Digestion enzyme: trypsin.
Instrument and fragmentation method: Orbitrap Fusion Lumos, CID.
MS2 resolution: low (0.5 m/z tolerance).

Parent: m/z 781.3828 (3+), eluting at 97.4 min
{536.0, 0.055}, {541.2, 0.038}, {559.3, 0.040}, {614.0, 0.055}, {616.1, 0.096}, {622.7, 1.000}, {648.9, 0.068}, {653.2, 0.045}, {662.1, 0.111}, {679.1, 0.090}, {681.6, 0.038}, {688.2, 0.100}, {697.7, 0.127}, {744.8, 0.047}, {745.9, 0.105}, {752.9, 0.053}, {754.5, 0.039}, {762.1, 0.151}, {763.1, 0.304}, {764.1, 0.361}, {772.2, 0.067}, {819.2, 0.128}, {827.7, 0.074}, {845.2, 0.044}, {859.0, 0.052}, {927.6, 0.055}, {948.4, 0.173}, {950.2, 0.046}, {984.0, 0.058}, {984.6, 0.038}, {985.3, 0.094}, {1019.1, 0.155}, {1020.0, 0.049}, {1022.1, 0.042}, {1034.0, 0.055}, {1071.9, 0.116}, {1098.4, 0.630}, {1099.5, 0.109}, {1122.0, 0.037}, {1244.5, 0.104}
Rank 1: VDDLNSHGFLPQAEMEALVEK (99%)
Modifications: none; Elemental formula: C102H160N26O35S; Calculated mass: 2341.1260 Da; Mass error: +0.2 ppm; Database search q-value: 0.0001
Peak identities:
{536.0, 0.055} "?", {541.2, 0.038} "?", {559.3, 0.040} "y(5)", {614.0, 0.055} "?", {616.1, 0.096} "a(6)", {622.7, 1.000} "y(11)^2", {648.9, 0.068} "?", {653.2, 0.045} "b(12)-H2O^2", {662.1, 0.111} "b(12)^2", {679.1, 0.090} "y(12)^2", {681.6, 0.038} "?", {688.2, 0.100} "y(6)", {697.7, 0.127} "b(13)^2", {744.8, 0.047} "?", {745.9, 0.105} "?", {752.9, 0.053} "y(13)^2", {754.5, 0.039} "?", {762.1, 0.151} "b(14)^2", {763.1, 0.304} "b(7)-H2O", {764.1, 0.361} "?", {772.2, 0.067} "?", {819.2, 0.128} "y(7)", {827.7, 0.074} "b(15)^2", {845.2, 0.044} "?", {859.0, 0.052} "?", {927.6, 0.055} "?", {948.4, 0.173} "y(8)", {950.2, 0.046} "y(17)^2", {984.0, 0.058} "?", {984.6, 0.038} "b(18)^2", {985.3, 0.094} "b(9)", {1019.1, 0.155} "?", {1020.0, 0.049} "?", {1022.1, 0.042} "?", {1034.0, 0.055} "b(19)^2", {1071.9, 0.116} "?", {1098.4, 0.630} "b(10) or b(20)^2", {1099.5, 0.109} "?", {1122.0, 0.037} "y(20)^2", {1244.5, 0.104} "y(11)"